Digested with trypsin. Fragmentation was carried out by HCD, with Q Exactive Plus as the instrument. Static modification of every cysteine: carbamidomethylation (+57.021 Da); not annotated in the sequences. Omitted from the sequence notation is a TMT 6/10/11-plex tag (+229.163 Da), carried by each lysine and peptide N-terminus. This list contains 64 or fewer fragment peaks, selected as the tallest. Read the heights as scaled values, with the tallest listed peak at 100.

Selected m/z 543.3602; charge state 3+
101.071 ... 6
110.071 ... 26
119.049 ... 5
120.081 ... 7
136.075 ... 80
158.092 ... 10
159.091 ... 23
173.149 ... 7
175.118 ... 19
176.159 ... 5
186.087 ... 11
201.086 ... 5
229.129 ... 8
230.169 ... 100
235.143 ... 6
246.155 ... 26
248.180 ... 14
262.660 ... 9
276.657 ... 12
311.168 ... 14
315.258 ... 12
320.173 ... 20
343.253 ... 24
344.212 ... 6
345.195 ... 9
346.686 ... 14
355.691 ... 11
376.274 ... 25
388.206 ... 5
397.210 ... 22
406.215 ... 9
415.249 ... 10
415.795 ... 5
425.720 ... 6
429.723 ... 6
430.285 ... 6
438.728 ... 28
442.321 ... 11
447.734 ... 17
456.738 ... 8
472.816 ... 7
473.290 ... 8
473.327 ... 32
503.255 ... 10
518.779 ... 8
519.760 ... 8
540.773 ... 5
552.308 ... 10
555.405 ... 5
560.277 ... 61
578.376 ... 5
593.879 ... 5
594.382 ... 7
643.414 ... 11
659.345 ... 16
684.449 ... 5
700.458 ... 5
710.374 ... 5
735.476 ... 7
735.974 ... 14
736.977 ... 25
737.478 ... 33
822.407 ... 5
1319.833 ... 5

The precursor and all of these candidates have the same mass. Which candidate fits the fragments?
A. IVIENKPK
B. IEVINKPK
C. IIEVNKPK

Answer: A
Matches among the b and y ions: 11 for A, 8 for B and 8 for C.

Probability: 99%
Ion assignments: 230.169 cleaved tag | 315.258 a1 | 343.253 b1 | 376.274 y1 | 415.795 y3^2 | 442.321 b2 | 472.816 y4^2 | 473.327 y2 | 555.405 b3 | 578.376 b6^2 | 593.879 y6^2 | 594.382 y6^2 iso1 | 643.414 y7^2 | 684.449 b4